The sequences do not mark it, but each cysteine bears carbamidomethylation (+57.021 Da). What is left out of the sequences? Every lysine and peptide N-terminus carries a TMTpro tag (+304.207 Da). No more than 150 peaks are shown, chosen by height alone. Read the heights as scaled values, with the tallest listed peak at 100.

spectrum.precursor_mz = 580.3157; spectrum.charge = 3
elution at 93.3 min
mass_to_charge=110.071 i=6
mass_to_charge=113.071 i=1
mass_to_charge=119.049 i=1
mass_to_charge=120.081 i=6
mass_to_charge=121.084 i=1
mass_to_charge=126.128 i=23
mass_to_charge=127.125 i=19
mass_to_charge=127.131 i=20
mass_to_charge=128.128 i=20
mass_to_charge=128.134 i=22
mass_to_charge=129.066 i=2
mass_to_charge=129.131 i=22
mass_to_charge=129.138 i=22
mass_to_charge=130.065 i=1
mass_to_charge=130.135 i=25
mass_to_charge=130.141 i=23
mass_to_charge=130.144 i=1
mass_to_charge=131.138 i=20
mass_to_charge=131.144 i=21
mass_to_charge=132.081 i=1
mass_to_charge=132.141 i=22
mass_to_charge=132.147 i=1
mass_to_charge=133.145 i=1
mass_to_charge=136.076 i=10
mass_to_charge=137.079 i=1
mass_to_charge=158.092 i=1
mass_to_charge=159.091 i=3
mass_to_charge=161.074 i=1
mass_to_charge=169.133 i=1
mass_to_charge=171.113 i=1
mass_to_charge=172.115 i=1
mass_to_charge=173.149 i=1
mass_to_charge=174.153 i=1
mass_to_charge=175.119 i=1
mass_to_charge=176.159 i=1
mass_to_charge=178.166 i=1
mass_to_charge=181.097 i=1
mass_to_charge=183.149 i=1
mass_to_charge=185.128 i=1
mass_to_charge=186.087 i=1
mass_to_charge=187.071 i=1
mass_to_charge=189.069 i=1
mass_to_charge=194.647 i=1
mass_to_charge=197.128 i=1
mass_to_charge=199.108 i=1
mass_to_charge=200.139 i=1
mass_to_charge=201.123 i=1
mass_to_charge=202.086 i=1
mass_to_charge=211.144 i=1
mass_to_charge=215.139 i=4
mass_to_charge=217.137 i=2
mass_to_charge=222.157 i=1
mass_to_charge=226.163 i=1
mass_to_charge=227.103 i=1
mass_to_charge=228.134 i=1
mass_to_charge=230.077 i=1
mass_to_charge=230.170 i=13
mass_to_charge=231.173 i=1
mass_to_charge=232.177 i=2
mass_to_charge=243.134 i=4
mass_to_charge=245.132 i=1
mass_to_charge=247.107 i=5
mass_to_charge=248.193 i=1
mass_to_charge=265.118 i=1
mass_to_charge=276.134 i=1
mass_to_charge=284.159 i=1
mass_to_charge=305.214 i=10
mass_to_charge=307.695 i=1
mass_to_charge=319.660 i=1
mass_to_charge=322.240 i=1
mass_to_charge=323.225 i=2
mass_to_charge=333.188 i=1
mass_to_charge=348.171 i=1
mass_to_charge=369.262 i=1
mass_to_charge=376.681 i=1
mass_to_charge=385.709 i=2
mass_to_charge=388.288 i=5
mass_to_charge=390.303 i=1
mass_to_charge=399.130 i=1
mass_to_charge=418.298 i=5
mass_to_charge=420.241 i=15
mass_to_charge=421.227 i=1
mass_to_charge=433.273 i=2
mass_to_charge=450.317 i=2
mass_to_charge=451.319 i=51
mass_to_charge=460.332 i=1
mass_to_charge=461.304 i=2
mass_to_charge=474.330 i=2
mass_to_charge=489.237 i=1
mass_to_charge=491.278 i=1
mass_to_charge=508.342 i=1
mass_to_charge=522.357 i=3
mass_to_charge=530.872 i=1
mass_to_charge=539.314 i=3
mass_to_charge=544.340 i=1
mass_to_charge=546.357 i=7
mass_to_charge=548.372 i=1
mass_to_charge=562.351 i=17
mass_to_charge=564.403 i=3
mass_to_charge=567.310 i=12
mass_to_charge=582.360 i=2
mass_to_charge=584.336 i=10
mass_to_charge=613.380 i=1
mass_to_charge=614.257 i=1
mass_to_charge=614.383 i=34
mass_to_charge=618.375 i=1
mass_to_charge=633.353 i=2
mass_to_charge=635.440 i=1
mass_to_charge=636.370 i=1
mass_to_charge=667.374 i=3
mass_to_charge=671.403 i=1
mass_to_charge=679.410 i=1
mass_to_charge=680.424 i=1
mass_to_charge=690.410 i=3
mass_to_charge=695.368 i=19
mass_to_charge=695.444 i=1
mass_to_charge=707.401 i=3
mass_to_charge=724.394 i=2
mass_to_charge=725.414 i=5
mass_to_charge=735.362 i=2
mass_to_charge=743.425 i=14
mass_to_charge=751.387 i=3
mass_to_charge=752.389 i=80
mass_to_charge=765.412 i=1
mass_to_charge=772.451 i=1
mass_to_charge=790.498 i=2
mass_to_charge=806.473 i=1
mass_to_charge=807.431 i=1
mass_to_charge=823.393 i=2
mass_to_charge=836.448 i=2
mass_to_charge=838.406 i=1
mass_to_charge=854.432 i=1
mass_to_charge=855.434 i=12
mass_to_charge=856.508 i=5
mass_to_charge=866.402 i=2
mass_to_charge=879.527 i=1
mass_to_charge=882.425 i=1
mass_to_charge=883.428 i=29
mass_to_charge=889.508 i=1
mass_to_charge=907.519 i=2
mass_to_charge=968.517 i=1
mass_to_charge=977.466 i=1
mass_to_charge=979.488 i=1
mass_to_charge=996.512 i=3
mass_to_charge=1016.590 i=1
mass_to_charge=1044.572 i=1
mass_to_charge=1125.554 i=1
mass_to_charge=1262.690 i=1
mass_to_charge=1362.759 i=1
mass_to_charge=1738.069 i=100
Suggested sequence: DFQGMLEYK, probability 0.99
Mods: only the fixed ones; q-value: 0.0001; Measured neutral mass: 1737.925 Da; Order taken from the database: none
Assignments: 120.081 F immonium, 121.084 F immonium isotope, 126.128 tag reporter, 127.125 tag reporter, 127.131 tag reporter, 128.128 tag reporter, 128.134 tag reporter, 129.131 tag reporter, 129.138 tag reporter, 130.135 tag reporter, 130.141 tag reporter, 130.144 tag reporter, 131.138 tag reporter, 131.144 tag reporter, 132.141 tag reporter, 132.147 tag reporter, 133.145 tag reporter, 136.076 Y immonium, 137.079 Y immonium isotope, 158.092 internal QG-CO, 161.074 internal GM-CO, 186.087 internal QG, 189.069 internal GM, 215.139 internal LE-CO, 217.137 internal ML-CO, 226.163 y(1)++, 243.134 internal LE, 245.132 internal ML, 276.134 internal FQ, 305.214 tag ion, 307.695 y(2)++, 420.241 b(1), 451.319 y(1), 539.314 a(2), 567.310 b(2), 614.383 y(2), 667.374 a(3), 695.368 b(3), 724.394 a(4), 725.414 y(3)-H2O, 735.362 b(4)-NH3, 743.425 y(3), 752.389 b(4), 855.434 a(5), 856.508 y(4), 866.402 b(5)-NH3, 883.428 b(5), 968.517 a(6), 979.488 b(6)-NH3, 996.512 b(6), 1044.572 y(6), 1125.554 b(7)

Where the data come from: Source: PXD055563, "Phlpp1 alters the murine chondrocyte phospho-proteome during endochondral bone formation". Species of origin: Mus musculus. Sample conditions: material: chondrocytes; extract: total protein (unenriched); fraction: 07. Protease: trypsin. The instrument in this experiment was Orbitrap Fusion Lumos.